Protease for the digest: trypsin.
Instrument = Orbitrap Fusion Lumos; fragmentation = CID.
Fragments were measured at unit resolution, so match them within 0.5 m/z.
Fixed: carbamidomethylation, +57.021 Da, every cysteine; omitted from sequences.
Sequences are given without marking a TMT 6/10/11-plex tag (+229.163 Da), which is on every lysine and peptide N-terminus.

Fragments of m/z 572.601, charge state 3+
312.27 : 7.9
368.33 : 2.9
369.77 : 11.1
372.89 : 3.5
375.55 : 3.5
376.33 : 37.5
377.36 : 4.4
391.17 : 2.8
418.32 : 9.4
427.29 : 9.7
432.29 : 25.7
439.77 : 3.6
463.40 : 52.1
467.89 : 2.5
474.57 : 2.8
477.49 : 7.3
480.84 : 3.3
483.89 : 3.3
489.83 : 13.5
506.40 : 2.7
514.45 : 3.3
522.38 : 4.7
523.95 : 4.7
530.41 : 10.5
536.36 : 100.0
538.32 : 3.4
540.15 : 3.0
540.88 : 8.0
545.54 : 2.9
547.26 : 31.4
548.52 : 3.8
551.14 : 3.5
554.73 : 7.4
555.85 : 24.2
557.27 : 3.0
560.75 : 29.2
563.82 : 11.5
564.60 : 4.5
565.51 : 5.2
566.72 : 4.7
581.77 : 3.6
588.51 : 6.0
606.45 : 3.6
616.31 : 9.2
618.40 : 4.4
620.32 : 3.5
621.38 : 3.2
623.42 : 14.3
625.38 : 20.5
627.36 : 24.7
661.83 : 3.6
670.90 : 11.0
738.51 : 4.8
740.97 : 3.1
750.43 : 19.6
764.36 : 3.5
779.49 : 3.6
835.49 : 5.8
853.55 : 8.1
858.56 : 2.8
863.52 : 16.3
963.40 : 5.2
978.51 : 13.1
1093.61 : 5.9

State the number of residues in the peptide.
Length: 10 residues.

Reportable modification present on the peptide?
Yes, as follows: oxidation on M3.

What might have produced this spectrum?
1. EDM[Oxidation]ELDDCSK: 99%

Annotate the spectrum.
312.27 y3²⁺, 369.77 y4²⁺, 376.33 y1, 377.36 y1 M+1, 418.32 y5-H2O²⁺, 427.29 y5²⁺, 432.29 b5²⁺, 463.40 y2, 483.89 y6²⁺, 489.83 b6²⁺, 547.26 b7²⁺, 548.52 y7²⁺, 623.42 y3, 627.36 b8²⁺, 738.51 y4, 750.43 b4, 853.55 y5, 863.52 b5, 978.51 b6, 1093.61 b7